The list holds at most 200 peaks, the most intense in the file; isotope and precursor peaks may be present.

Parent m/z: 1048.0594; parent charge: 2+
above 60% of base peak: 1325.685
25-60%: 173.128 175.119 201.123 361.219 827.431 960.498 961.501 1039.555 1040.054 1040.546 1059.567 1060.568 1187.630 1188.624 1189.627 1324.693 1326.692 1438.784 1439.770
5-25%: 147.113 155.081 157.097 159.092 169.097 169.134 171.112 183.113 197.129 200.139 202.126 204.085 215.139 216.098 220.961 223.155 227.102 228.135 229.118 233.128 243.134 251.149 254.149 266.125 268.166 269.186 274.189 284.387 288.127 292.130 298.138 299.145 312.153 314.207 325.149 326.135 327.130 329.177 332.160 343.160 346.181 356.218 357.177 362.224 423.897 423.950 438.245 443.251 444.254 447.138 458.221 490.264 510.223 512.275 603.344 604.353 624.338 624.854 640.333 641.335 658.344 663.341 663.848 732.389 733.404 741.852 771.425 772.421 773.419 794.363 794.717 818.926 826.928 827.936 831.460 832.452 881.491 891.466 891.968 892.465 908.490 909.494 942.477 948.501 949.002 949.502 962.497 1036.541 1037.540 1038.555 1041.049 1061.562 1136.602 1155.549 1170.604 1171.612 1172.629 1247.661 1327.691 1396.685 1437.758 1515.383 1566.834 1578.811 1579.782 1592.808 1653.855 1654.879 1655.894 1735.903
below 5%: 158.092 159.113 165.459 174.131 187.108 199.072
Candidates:
* SLLESQLHQVEVELESVR, probability 99%
Modifications: none; Formula: C90H151N25O32; Matched intensity: 37%; From protein: Paramyosin, long form (LOC103508718, A0A3Q0IRX6); Residues: 625-642; Observed mass: 2094.104 Da; Residues the ladder does not order: S1-L2, S5-Q6
Peak assignments:
| m/z | ion |
|---|---|
| 175.119 | y1 |
| 274.189 | y2 |
| 361.219 | y3 |
| 490.264 | y4 |
| 603.344 | y5 |
| 732.389 | y6 |
| 831.460 | y7 |
| 960.498 | y8 |
| 1059.567 | y9 |
| 1187.630 | y10 |
| 1324.693 | y11 |
| 1437.758 | y12 |
| 826.928 | y14^2+ |
| 891.466 | y15^2+ |
| 201.123 | b2 |
| 314.207 | b3 |
| 443.251 | b4 |
| 658.344 | b6 |
| 771.425 | b7 |
| 908.490 | b8 |
| 1036.541 | b9 |
| 158.092 | y1-NH3 |
| 942.477 | y8-H2O |
| 1170.604 | y10-NH3 |
| 183.113 | b2-H2O |
| 512.275 | b5-H2O |
| 640.333 | b6-H2O |
| 173.128 | a2 |
| 1039.555 | p-NH3^2+ |
| 356.218 | internal LLE |
| 357.177 | internal QVE |
| 458.221 | internal LESQ |
| 174.131 | a2 iso1 |
| 202.126 | b2 iso1 |
| 362.224 | y3 iso1 |
| 444.254 | b4 iso1 |
| 641.335 | b6-H2O iso1 |
| 891.968 | y15^2+ iso1 |
| 892.465 | y15^2+ iso2 |
| 909.494 | b8 iso1 |
| 961.501 | y8 iso1 |
| 962.497 | y8 iso2 |
| 1037.540 | b9 iso1 |
| 1040.054 | p-NH3^2+ iso1 |
| 1171.612 | y10-NH3 iso1 |

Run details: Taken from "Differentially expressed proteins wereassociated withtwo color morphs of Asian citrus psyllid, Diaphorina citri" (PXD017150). Organism of origin: Diaphorina citri. enzyme=trypsin. MS/MS acquired on Q Exactive.